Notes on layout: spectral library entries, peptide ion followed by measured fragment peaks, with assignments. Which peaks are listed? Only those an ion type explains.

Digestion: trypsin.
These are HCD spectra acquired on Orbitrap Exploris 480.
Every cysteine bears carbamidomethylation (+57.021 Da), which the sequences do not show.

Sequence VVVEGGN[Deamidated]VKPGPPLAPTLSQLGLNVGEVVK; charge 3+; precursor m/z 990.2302
129.102,41.89 = y1-H2O
130.086,8.04 = y1-NH3
147.113,21.61 = y1
171.113,10.87 = internal-LG
171.149,81.46 = a2
199.144,100.00 = b2
201.123,18.21 = internal-LS
229.118,25.92 = internal-VE
246.181,9.20 = y2
286.140,15.02 = internal-VEG
298.213,21.70 = b3
327.203,11.57 = internal-LNV
345.249,7.75 = y3
427.260,8.06 = b4
527.286,8.29 = internal-PTLSQ
531.314,23.52 = y5
533.311,19.31 = internal-PGPPLA
630.385,11.03 = y6
744.428,20.00 = y7
755.396,9.78 = b8
777.455,10.58 = y15++
857.508,12.87 = y8
914.531,70.17 = y9
1027.619,33.88 = y10
1107.643,9.93 = y22++
1138.646,8.66 = y11-NH3
1155.666,12.03 = y11
1157.180,10.64 = y23++
1242.705,35.11 = y12
1271.710,15.07 = y26++
1355.775,10.11 = y13
1385.774,14.52 = y28++
1415.790,25.14 = b15
1553.887,34.06 = y15
Conf.: good

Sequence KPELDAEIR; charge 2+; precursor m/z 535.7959
158.093,2.42 = y1-NH3
175.119,15.92 = y1
199.108,9.80 = internal-PE-CO
208.144,2.11 = b2-H2O
209.128,4.88 = b2-NH3
226.155,9.47 = b2
227.103,15.15 = internal-PE
271.176,2.63 = y2-NH3
288.203,27.00 = y2
337.187,5.27 = b3-H2O
340.189,3.20 = internal-PEL
355.197,2.49 = b3
417.247,1.61 = y3
455.214,3.58 = internal-PELD
468.282,1.68 = b4
471.748,25.83 = y8++
488.282,19.78 = y4
526.791,10.44 = p-H2O++
527.286,14.04 = p-NH3++
583.310,2.06 = b5
655.291,3.05 = internal-PELDAE
716.394,31.62 = y6
765.375,1.70 = b7-H2O
783.389,6.01 = b7
827.429,3.46 = y7-H2O
845.436,37.04 = y7
924.487,1.60 = y8-H2O
925.470,2.70 = y8-NH3
942.489,100.00 = y8
Conf.: firm